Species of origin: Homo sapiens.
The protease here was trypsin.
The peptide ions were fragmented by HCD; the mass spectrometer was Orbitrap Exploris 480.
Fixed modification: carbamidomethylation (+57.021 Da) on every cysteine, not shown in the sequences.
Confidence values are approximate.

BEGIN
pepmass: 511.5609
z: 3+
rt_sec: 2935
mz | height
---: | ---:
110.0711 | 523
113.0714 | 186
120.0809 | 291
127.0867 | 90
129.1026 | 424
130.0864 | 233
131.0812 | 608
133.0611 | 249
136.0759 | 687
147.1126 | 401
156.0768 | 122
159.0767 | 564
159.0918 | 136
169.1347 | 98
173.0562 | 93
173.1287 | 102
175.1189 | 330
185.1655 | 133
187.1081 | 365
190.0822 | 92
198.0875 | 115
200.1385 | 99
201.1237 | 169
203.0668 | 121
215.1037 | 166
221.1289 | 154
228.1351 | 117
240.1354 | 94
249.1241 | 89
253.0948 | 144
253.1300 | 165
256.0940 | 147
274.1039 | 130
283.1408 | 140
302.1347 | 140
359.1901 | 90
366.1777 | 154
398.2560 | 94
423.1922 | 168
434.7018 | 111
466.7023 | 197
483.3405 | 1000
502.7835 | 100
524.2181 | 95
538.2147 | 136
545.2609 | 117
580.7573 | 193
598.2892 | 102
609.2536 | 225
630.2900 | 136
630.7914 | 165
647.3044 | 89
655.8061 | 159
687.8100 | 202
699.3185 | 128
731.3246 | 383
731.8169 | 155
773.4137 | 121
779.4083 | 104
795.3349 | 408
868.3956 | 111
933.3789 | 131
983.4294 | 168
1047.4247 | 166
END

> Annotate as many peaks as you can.
imm. H (110.0711) | y1-18 (129.1026) | y1-17 (130.0864) | a2 (131.0812) | y1 (147.1126) | b2 (159.0767) | imm. W (159.0918) | b3-18 (256.0940) | b3 (274.1039) | int(SDV) (302.1347) | int(LDH) (366.1777) | y3 (423.1922) | y7-64^2 (434.7018) | y7^2 (466.7023) | y8^2 (524.2181) | y4 (538.2147) | y5-64 (545.2609) | y9^2 (580.7573) | y10-64^2 (598.2892) | y5 (609.2536) | y10^2 (630.2900) | y10^2+i (630.7914) | y11-64^2 (655.8061) | y11^2 (687.8100) | y12-64^2 (699.3185) | y12^2 (731.3246) | y6 (795.3349) | y7-64 (868.3956) | y8-64 (983.4294) | y8 (1047.4247)

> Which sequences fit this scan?
* ASDVLDHWADM[+15.9949]EK (high)

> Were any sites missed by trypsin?
Count: 0.